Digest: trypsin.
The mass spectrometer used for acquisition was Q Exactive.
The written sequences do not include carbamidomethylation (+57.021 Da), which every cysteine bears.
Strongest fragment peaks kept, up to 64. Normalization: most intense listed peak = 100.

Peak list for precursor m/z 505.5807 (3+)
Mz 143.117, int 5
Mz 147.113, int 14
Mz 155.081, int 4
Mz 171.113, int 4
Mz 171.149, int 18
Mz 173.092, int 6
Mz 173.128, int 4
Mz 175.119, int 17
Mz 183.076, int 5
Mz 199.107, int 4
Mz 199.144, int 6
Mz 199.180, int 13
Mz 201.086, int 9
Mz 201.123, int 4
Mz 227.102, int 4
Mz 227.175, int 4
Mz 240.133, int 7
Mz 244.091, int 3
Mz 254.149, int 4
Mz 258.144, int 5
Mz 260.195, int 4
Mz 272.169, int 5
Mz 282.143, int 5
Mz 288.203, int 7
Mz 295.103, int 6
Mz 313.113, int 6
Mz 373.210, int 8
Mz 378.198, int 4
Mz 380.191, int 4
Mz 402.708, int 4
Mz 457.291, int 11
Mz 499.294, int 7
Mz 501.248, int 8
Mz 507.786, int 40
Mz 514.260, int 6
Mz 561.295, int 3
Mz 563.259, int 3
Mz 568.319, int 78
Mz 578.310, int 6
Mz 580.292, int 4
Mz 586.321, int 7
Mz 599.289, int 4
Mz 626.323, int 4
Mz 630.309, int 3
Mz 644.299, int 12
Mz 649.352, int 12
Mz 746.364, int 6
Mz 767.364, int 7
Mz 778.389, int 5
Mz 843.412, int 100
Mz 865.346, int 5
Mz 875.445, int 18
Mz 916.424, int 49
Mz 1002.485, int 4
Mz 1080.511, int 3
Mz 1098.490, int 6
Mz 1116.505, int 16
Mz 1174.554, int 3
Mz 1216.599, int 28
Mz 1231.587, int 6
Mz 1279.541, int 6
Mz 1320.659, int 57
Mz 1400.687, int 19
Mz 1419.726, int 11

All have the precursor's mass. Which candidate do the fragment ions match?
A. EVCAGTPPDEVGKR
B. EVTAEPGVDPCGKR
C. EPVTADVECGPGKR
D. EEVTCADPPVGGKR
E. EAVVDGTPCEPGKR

EAVVDGTPCEPGKR, choice E. Ion types: b and y; matched: 1 for A, 1 for B, 3 for C, 2 for D and 9 for E.

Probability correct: 99%
Marked peaks: a(2) at 173.09; y(1) at 175.12; b(2)-H2O at 183.08; b(2) at 201.09; b(3)-H2O at 282.14; y(4) at 457.29; y(9) 2+ at 501.25; b(5) at 514.26; y(5)-H2O at 568.32; y(5) at 586.32; y(11)-H2O 2+ at 599.29; y(6) at 746.36; y(7) at 843.41; y(10)-H2O at 1098.49; y(10) at 1116.51